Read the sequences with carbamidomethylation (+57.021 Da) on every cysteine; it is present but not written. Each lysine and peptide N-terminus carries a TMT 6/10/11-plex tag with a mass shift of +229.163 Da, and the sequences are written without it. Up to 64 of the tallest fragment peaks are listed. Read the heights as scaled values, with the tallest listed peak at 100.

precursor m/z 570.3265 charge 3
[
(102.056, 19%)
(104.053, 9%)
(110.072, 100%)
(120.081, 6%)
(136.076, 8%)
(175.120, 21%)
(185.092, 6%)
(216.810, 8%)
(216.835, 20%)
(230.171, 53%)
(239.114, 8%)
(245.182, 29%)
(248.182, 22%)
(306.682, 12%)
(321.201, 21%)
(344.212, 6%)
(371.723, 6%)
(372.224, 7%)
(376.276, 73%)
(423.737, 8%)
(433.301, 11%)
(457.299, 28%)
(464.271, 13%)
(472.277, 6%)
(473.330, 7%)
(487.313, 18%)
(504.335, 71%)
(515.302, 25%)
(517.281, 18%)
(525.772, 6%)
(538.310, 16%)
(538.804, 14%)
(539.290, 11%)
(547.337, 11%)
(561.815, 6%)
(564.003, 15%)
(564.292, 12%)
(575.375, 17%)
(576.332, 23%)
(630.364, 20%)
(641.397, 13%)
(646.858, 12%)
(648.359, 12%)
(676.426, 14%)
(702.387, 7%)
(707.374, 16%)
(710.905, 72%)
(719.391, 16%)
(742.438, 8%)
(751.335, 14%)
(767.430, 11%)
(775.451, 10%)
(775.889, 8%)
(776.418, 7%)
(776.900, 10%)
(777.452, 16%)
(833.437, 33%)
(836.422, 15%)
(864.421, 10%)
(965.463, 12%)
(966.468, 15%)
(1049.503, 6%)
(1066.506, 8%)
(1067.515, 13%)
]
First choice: YAPSANVTTAQK (confidence 99%)
Modifications: only the fixed ones; Chemical formula: C70[13C]8H127N17[15N]2O23; Monoisotopic mass: 1707.9561 Da; Mass error: +0.9 ppm; Bond coverage: 8 of 11; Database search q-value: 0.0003; Protein match: Tyrosyl-DNA phosphodiesterase 1 (Tdp1, Q4G056); Position in protein: 116-127; Protein's organism: Rattus norvegicus; Measured neutral mass: 1707.958 Da
Identified fragments:
| m/z | ion |
|---|---|
| 136.076 | imm Y |
| 230.171 | intact tag |
| 376.276 | y1 |
| 464.271 | b2 |
| 487.313 | y2-17 |
| 504.335 | y2 |
| 575.375 | y3 |
| 648.359 | b4 |
| 676.426 | y4 |
| 719.391 | b5 |
| 833.437 | b6 |

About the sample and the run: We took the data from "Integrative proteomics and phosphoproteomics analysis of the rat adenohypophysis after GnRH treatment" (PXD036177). Species sampled: Rattus norvegicus. Recorded for this sample: material: adenohypophysis; multiplexed conditions: negative control and GnRH (gonadorelin) treated. The proteins were cleaved with trypsin. Acquired on Q Exactive HF with HCD.